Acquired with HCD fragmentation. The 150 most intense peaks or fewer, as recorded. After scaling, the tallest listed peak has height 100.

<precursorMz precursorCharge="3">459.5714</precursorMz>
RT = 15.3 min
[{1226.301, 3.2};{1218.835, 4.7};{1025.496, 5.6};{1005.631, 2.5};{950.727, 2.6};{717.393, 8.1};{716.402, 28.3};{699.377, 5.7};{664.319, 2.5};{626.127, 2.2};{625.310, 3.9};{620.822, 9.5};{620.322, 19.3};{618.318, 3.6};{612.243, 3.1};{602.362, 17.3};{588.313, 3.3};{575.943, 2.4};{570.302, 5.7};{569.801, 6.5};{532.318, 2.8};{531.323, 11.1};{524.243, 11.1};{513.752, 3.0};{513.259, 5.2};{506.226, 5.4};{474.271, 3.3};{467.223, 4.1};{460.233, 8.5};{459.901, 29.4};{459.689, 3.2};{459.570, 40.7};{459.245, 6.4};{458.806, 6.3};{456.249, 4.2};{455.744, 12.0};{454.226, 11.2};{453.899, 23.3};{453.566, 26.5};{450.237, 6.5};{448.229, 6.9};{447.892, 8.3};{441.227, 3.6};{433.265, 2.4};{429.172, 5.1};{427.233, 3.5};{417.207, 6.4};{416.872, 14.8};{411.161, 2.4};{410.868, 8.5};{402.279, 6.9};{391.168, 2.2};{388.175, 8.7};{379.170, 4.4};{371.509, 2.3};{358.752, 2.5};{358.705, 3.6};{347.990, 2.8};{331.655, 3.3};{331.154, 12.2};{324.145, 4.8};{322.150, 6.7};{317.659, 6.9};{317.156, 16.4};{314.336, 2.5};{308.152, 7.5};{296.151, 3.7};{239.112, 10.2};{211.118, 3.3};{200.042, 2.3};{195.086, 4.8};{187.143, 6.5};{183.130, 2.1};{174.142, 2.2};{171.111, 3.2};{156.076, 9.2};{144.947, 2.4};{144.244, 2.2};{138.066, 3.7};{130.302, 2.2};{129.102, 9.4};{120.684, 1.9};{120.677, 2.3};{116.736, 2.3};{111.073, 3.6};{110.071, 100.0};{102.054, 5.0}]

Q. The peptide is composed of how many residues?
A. 12 residues long.

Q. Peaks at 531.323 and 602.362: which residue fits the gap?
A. Gap 71.039: alanine (A), residue mass 71.037.

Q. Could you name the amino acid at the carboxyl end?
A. Lysine [K].

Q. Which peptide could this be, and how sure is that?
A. HTIN(+0.98)GHNAEVRK
Chance of being right: 0.99
Other contenders: none

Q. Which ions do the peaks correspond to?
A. imm. E = 102.054; imm. H = 110.071; imm. H isotope = 111.073; y1-H2O = 129.102; int(GH) = 195.086; a2 = 211.118; b2 = 239.112; b6-H2O++ = 322.150; b6++ = 331.154; b6++ isotope = 331.655; y6++ = 358.705; b7-H2O++ = 379.170; b7++ = 388.175; y3 = 402.279; y7++ = 427.233; parent-H2O+++ = 453.566; parent-H2O+++ isotope = 453.899; y8++ = 455.744; y8++ isotope = 456.249; parent+++ = 459.570; parent+++ isotope = 459.901; parent+++ 2nd isotope = 460.233; b4 = 467.223; y9++ = 513.259; b5 = 524.243; y4 = 531.323; y10++ = 569.801; y10++ isotope = 570.302; y5 = 602.362; y11++ = 620.322; y11++ isotope = 620.822; y6-NH3 = 699.377; y6 = 716.402